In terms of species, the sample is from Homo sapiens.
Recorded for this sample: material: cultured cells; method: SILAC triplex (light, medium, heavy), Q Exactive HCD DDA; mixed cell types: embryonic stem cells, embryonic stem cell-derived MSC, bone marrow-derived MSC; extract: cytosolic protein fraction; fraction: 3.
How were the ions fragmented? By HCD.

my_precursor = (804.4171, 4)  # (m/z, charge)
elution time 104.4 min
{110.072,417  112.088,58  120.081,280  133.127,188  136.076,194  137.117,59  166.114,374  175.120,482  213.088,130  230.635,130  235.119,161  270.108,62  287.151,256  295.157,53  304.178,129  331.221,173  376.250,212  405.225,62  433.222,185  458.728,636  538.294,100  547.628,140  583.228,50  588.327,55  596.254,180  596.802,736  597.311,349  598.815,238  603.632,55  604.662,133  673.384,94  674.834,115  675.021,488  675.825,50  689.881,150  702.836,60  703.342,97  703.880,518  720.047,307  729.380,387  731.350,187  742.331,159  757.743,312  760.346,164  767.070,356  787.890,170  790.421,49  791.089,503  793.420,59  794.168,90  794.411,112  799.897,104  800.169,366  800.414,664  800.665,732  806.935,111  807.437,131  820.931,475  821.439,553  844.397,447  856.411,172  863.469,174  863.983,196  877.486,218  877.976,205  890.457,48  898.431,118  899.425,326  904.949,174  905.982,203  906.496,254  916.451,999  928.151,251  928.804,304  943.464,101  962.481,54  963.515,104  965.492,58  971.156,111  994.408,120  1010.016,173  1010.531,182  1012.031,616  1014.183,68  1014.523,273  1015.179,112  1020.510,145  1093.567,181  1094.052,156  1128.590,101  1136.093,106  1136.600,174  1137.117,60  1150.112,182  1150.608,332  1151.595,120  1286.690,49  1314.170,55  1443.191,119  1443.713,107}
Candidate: FREPNAEVPRPIPHIGPDYIPTEEERR, probability 0.99
Elemental formula: C143H220N42O43 | Theoretical neutral mass: 3213.6319 Da | Backbone bonds with an ion: 17 of 26 | From protein: OCIA domain-containing protein 1 (OCIAD1, Q9NX40) | Taxon: Homo sapiens | Order not fixed by the main ion series: F1-R2, P4-E7, P9-R10, P11-I12, P17-D18, P21-E23
Annotated peaks: 110.072: H immonium; 112.088: R-NH3 immonium; 120.081: F immonium; 136.076: Y immonium; 166.114: y2^2+; 175.120: y1; 213.088: internal-PD; 230.635: y3^2+; 235.119: internal-PH; 270.108: internal-GPD; 287.151: b2-NH3; 295.157: y4^2+; 304.178: b2; 331.221: y2; 405.225: a3; 433.222: b3; 458.728: y7^2+; 547.628: b14^3+; 596.802: y9^2+; 598.815: b10^2+; 603.632: y15^3+; 675.021: b18^3+; 702.836: y11^2+; 703.342: y11^2+ isotope; 703.880: b12^2+; 729.380: b19^3+; 731.350: y12^2+; 767.070: b20^3+; 787.890: y13^2+; 791.089: y20^3+; 800.169: prec-NH3^4+; 800.414: prec-NH3^4+ isotope; 800.665: prec-NH3^4+ 2nd isotope; 820.931: b14^2+; 821.439: b14^2+ isotope; 844.397: b7; 856.411: y14^2+; 877.486: b15^2+; 898.431: y7-H2O; 899.425: y7-NH3; 904.949: y15^2+; 905.982: b16^2+; 916.451: y7; 928.151: y24^3+; 943.464: b8; 971.156: y25^3+; 1010.016: y17^2+; 1012.031: b18^2+; 1014.183: b26^3+; 1093.567: b19^2+; 1136.600: y19^2+; 1150.112: b20^2+; 1150.608: b20^2+ isotope